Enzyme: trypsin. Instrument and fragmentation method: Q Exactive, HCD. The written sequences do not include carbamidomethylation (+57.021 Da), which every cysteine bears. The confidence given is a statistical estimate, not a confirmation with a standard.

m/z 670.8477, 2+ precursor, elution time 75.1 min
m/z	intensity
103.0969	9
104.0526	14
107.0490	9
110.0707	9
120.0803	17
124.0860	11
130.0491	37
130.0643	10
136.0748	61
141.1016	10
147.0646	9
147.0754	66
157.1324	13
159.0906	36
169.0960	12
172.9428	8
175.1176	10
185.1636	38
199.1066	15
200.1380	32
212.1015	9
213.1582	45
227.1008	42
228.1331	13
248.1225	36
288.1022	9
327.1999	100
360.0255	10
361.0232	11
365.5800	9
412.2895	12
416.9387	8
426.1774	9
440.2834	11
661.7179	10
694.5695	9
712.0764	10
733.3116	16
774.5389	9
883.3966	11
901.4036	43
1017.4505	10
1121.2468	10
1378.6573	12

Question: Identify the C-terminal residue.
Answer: Q, glutamine.

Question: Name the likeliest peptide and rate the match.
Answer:
1. IVNIPAPEMQTQ (prob. 99%)

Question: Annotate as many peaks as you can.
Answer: imm M at 104.05, y1-NH3 at 130.05, PA-CO internal at 141.10, y1 at 147.08, PA internal at 169.10, a2 at 185.16, PE-CO internal at 199.11, NI-CO internal at 200.14, b2 at 213.16, PE internal at 227.10, NI internal at 228.13, y2 at 248.12, b3 at 327.20, a4 at 412.29, b4 at 440.28, y6 at 733.31, y8-H2O at 883.40, y8 at 901.40

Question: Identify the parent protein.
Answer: UNC-52/Perlecan, putative (Bm8494, A0A4E9FES7), residues 367 to 378; it is shared, with other genes numbering 1.

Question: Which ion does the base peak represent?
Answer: The m/z 327.1999 peak is b3, meaning the first 3 residues (IVN), charge 1+.